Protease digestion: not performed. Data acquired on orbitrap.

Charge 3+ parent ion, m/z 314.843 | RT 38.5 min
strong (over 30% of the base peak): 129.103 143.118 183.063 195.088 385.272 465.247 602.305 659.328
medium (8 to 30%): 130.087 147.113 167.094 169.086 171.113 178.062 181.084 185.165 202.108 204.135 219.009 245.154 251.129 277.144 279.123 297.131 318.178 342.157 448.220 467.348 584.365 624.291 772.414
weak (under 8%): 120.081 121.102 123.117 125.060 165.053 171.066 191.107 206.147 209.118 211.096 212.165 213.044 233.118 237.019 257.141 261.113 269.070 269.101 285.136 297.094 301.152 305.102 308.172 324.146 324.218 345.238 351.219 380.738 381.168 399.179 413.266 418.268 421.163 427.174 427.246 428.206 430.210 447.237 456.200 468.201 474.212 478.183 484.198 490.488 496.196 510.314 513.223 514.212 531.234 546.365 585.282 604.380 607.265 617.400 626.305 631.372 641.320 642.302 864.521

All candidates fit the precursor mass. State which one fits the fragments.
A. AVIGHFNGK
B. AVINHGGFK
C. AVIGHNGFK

A
b and y ions matched: 8 for A, 4 for B and 6 for C.

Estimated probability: 99%
Peak identities:
120.08 immonium F
129.10 y1-H2O+
130.09 y1-NH3+
143.12 a2+
147.11 y1+
171.11 b2+
204.14 y2+
301.15 y3-NH3+
308.17 internal IGH
318.18 y3+
342.16 internal GHF
399.18 internal HFN
447.24 y4-H2O+
448.22 y4-NH3+
456.20 internal GHFN
465.25 y4+
585.28 y5-NH3+
602.31 y5+
642.30 y6-NH3+
659.33 y6+
772.41 y7+